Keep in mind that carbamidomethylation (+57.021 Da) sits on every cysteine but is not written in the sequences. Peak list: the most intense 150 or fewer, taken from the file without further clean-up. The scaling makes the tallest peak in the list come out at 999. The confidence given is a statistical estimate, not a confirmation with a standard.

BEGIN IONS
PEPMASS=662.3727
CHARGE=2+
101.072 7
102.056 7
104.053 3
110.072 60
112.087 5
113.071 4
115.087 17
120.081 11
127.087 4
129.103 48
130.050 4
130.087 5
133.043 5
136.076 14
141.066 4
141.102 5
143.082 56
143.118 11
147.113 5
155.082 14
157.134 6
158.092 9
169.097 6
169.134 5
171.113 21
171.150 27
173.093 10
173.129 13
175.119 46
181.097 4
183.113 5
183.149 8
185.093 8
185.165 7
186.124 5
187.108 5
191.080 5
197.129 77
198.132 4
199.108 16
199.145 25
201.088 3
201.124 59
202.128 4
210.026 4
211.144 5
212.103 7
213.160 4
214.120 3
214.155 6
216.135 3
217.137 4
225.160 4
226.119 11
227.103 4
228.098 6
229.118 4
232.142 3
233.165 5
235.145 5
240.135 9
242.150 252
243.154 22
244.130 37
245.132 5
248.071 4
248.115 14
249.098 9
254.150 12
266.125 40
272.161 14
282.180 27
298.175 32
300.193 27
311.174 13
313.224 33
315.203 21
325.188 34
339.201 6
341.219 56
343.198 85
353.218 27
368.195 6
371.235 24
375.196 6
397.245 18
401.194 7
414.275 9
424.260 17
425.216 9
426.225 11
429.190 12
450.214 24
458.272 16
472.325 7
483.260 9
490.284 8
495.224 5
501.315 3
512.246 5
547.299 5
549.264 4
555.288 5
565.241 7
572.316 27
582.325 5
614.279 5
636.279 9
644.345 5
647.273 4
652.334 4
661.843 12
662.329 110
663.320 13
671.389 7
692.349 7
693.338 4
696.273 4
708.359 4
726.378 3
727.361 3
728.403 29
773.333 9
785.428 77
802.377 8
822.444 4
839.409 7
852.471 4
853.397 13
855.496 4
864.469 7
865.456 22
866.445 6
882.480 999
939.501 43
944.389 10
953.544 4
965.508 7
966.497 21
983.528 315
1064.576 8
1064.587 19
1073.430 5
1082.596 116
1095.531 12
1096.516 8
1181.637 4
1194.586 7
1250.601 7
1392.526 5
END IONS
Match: AAVVTPGGVNSPVR
Reliability: 99%
Calculated monoisotopic mass: 1322.7306 Da
Error: +0.1 ppm
Share of listed intensity explained: 70%
Source protein: Glutamate-1-semialdehyde 2,1-aminomutase (hemL2, A0ABY3Z3R8)
Position in protein: 17-30
Species: Streptomyces rimosus
Measured neutral mass: 1322.731 Da
Order not fixed by the main ion series: S11-V13
Peaks accounted for:
882.480 → y9+
983.528 → y10+
242.150 → b3+
1082.596 → y11+
197.129 → int PV
785.428 → y8+
201.124 → int VT
341.219 → b4+
143.082 → b2+
175.119 → y1+
313.224 → a4+
298.175 → int VTP
728.403 → y7+
282.180 → int VVT-H2O
572.316 → y5+
300.193 → int VVT
171.150 → int VV-CO
199.145 → int VV
243.154 → b3+ 13C
865.456 → y9-NH3+
171.113 → int AV
966.497 → y10-NH3+
1064.587 → y11-H2O+
397.245 → int VVTP
115.087 → a2+
424.260 → b5-H2O+
199.108 → int TP
458.272 → y4+
155.082 → int PG
173.129 → int VT-CO
311.174 → int PGGV
143.118 → int AV-CO
425.216 → int PGGVN
158.092 → y1-NH3+
483.260 → y10-H2O++
185.093 → int SP
212.103 → int PGG
671.389 → y6+
864.469 → y9-H2O+
214.155 → a3+
555.288 → y5-NH3+
186.124 → int VN-CO
112.087 → R-NH3 immonium
512.246 → int PGGVNS
183.113 → int VT-H2O
169.134 → int PV-CO
181.097 → int TP-H2O
127.087 → int PG-CO
198.132 → int PV 13C
202.128 → int VT 13C
214.120 → int VN

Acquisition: Taxon: Streptomyces rimosus subsp. rimosus. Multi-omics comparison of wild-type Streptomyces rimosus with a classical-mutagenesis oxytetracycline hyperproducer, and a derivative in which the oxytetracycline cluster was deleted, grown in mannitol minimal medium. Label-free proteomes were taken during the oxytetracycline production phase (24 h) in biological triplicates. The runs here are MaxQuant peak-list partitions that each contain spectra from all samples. The proteins had been digested by trypsin. Spectra were acquired on Q Exactive HF. Processing: isotope clusters collapsed and converted to charge 1; other peaks left as measured.